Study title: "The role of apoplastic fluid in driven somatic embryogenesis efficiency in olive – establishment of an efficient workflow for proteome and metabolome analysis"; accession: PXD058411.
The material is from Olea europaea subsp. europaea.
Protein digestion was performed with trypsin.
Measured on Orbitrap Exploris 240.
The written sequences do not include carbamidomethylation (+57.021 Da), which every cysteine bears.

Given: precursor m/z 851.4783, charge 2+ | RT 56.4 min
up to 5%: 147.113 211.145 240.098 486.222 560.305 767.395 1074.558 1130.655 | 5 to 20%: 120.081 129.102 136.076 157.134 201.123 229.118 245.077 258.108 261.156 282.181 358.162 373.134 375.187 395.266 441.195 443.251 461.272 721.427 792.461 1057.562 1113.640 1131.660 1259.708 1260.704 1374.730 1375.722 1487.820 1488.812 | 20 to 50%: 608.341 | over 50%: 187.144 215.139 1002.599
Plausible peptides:
1. TIIDEQPLAIFSLNK [confident]
PTMs: none
Elemental formula: C78H128N18O24
Precursor mass error: +4.2 ppm
Share of listed intensity explained: 92%
Source protein: Fasciclin-like arabinogalactan 1 (OLEA9_A015667, A0A8S0SSC1)
Location: 306-320
Species: Olea europaea
Specificity: one end was not made by the enzyme
Marked peaks:
ion	m/z
immonium F	120.08
y1-H2O+	129.10
y1+	147.11
a2+	187.14
internal SL	201.12
internal PL	211.15
b2+	215.14
internal ID	229.12
internal EQ-H2O	240.10
internal DE	245.08
internal EQ	258.11
y2+	261.16
internal PLA	282.18
internal IDE	358.16
internal DEQ	373.13
internal PLAI	395.27
b4+	443.25
y4+	461.27
internal IDEQ	486.22
y5+	608.34
y6+	721.43
y7+	792.46
y9+	1002.60
y10-NH3+	1113.64
y10+	1130.66
y10+ M+1	1131.66
y11+	1259.71
y11+ M+1	1260.70
y12+	1374.73
y12+ M+1	1375.72
y13+	1487.82
y13+ M+1	1488.81